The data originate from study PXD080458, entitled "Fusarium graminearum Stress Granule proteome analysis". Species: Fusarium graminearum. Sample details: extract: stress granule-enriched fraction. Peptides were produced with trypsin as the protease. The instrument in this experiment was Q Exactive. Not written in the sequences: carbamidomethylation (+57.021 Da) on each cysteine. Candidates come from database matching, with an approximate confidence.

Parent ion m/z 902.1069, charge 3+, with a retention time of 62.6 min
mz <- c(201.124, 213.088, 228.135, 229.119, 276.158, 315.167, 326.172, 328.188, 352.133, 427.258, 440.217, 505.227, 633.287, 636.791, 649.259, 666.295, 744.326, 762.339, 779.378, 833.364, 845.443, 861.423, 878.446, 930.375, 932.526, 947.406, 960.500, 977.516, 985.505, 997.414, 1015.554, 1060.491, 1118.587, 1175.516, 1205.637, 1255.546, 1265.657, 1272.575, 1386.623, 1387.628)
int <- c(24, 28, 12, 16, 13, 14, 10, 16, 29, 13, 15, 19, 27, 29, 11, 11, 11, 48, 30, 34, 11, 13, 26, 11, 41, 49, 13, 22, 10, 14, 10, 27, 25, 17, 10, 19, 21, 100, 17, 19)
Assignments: int LS (201.124), int PD (213.088), int NI (228.135), int ID (229.119), y2 (276.158), int LSN (315.167), int PDL (326.172), int VID (328.188), b3 (352.133), int VVID (427.258), int DINP (440.217), y4 (505.227), y5 (633.287), y11++ (636.791), b6-NH3 (649.259), b6 (666.295), y6-H2O (744.326), y6 (762.339), b7 (779.378), y7 (833.364), b8-NH3 (861.423), b8 (878.446), y8-NH3 (930.375), y8 (947.406), b9-NH3 (960.500), b9 (977.516), y9 (1060.491), y10 (1175.516), b11 (1205.637), y11-NH3 (1255.546), y11 (1272.575), y12 (1386.623), y12 iso1 (1387.628)
Assignment: MGYLSNIVVIDINPDLNAEQNDEK
How sure: 99%
Mods: none
Calculated mass: 2703.3062 Da
Precursor error: -2.7 ppm
Intensity explained: 85%
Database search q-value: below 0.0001
From protein: Eukaryotic translation initiation factor 3 subunit I (TIF34, A0A2H3FFC3)
Species: Gibberella zeae
Order not shown by the fragments: M1-Y3, L4-N6, I10-D11, N21-D22, E23-K24